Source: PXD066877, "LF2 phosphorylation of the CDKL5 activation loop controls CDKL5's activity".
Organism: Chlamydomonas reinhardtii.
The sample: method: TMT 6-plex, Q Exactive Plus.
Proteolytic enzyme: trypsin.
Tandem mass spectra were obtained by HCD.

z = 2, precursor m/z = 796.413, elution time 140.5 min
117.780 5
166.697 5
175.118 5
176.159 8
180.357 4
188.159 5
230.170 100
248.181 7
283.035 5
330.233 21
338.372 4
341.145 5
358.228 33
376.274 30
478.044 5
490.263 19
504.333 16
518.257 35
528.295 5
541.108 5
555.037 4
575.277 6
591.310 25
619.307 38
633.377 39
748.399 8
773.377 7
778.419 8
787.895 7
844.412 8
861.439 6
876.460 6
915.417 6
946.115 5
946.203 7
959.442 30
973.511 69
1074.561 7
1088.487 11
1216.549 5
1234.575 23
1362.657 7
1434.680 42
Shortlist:
  (tmt)-QC(cam)TPGADEQK(tmt) 0.99
Elemental formula: C60[13C]8H112N16[15N]2O23S; Bond coverage: 9 of 9; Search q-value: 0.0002; Order not fixed by the main ion series: none
Peak assignments: 376.274 = y1; 504.333 = y2; 633.377 = y3; 748.399 = y4; 876.460 = y6; 973.511 = y7; 1074.561 = y8; 1234.575 = y9; 358.228 = b1; 518.257 = b2; 619.307 = b3; 773.377 = b5; 844.412 = b6; 959.442 = b7; 1088.487 = b8; 1216.549 = b9; 330.233 = a1; 490.263 = a2; 591.310 = a3; 787.895 = precursor-NH3++; 341.145 = PGAD internal; 230.170 = whole tag